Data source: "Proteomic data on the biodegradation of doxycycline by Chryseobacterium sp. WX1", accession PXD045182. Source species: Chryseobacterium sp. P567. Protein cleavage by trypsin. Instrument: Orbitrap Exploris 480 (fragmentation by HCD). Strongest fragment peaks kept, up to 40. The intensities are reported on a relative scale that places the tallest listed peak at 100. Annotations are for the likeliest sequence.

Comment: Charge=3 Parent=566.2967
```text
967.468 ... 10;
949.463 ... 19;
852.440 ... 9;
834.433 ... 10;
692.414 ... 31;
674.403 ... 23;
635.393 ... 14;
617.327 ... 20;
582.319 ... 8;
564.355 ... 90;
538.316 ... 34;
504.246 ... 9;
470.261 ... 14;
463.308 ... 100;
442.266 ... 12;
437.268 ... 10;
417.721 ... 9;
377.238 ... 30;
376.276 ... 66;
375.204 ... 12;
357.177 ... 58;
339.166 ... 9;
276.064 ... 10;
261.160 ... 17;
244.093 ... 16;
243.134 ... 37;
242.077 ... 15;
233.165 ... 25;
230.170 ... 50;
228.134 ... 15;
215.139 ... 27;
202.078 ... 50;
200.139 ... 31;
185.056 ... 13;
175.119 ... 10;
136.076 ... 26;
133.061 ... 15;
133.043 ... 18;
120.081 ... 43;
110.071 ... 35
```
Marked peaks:
| m/z | ion |
|---|---|
| 120.081 | imm F |
| 133.043 | imm C(cam) |
| 200.139 | internal NI-CO |
| 215.139 | a2 |
| 228.134 | internal NI |
| 230.170 | tag ion |
| 233.165 | internal IF-CO |
| 243.134 | b2 |
| 244.093 | internal EN |
| 261.160 | internal IF |
| 276.064 | internal DC[+57.0215] |
| 339.166 | b3-H2O |
| 357.177 | b3 |
| 375.204 | internal NIF |
| 376.276 | y1 |
| 417.721 | y6-H2O++ |
| 442.266 | a4 |
| 463.308 | y2 |
| 470.261 | b4 |
| 504.246 | internal ENIF |
| 564.355 | y3 |
| 617.327 | b5 |
| 635.393 | y4 |
| 674.403 | y5-H2O |
| 692.414 | y5 |
| 834.433 | y6-H2O |
| 852.440 | y6 |
| 949.463 | y7-H2O |
| 967.468 | y7 |
ID: IENIFIDC[+57.0215]GATSK[+229.1629] - 0.99
Formula: C71[13C]4H122N17[15N]O24S | Calculated mass: 1695.8705 Da | Error: -1.3 ppm | Intensity explained: 77% | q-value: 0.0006